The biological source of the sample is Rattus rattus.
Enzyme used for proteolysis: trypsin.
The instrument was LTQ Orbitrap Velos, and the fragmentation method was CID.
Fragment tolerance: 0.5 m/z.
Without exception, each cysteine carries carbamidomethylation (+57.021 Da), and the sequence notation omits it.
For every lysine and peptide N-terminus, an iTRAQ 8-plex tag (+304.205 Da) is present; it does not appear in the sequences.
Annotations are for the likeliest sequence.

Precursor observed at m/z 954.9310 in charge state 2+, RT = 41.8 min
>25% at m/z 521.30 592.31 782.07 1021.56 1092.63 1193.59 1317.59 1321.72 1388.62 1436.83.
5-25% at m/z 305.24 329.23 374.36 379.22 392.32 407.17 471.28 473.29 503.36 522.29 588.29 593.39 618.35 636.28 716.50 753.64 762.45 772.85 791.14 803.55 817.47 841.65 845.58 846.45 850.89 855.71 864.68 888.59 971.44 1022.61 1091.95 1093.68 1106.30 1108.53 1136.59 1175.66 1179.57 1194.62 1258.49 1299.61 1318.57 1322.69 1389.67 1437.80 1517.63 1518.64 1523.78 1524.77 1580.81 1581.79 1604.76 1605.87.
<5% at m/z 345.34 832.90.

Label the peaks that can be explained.
329.23 y2 +FY | 473.29 y4 +SG | 588.29 y5 +D | 716.50 y6 +Q | 817.47 y7 +T | 888.59 y8 +A | 1317.59 y11 +PNW[Dioxidation] | 1388.62 y12 +A | 1517.63 y13 +E | 392.32 b1 +S | 521.30 b2 +E | 592.31 b3 +A | 803.55 b5 +PN | 1021.56 b6 +W[Dioxidation] | 1092.63 b7 +A | 1193.59 b8 +T | 1321.72 b9 +Q | 1436.83 b10 +D | 1523.78 b11 +S | 1580.81 b12 +G | 1299.61 y11-H2O | 503.36 b2-H2O | 1175.66 b8-H2O | 522.29 b2 isotope | 593.39 b3 isotope | 1022.61 b6 isotope | 1093.68 b7 isotope | 1194.62 b8 isotope | 1318.57 y11 isotope | 1322.69 b9 isotope | 1389.67 y12 isotope | 1437.80 b10 isotope | 1518.64 y13 isotope | 1524.77 b11 isotope | 1581.79 b12 isotope

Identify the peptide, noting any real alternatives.
SEAPNW[Dioxidation]ATQDSGFY [highly likely, 90%]

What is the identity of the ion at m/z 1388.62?
The peak at m/z 1388.62 belongs to y12, i.e. the last 12 residues (APNWATQDSGFY), charge 1+.